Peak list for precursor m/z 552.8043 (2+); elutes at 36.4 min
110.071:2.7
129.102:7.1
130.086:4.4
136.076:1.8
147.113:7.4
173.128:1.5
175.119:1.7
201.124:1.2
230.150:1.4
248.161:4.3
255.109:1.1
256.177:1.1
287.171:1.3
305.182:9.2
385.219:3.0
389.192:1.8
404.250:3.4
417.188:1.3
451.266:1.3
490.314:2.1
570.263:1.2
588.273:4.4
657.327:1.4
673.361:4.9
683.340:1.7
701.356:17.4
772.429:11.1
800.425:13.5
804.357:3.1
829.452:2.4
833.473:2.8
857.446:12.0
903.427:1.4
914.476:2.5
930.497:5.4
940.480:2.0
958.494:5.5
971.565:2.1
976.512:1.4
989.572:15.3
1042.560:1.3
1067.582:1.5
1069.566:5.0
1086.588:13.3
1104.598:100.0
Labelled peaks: 147.113 y1 | 248.161 y2 | 305.182 y3 | 404.250 y4 | 833.473 y9 | 989.572 y10 | 588.273 b6 | 701.356 b7 | 800.425 b8 | 857.446 b9 | 958.494 b10 | 129.102 y1-H2O | 130.086 y1-NH3 | 230.150 y2-H2O | 287.171 y3-H2O | 971.565 y10-H2O | 255.109 b2-NH3 | 570.263 b6-H2O | 683.340 b7-H2O | 940.480 b10-H2O | 673.361 a7 | 772.429 a8 | 829.452 a9 | 930.497 a10 | 1104.598 precursor
Putative IDs:
1) DRGTGTLVGTK | 99%
PTMs: none | Formula: C45H81N15O17 | Monoisotopic mass: 1103.5935 Da | Error: +0.5 ppm | Measured neutral mass: 1103.594 Da | Order not shown by the fragments: G3-T6

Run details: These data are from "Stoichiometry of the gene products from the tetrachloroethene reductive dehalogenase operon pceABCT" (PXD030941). For digestion, trypsin was used. Acquired on Orbitrap Exploris 480.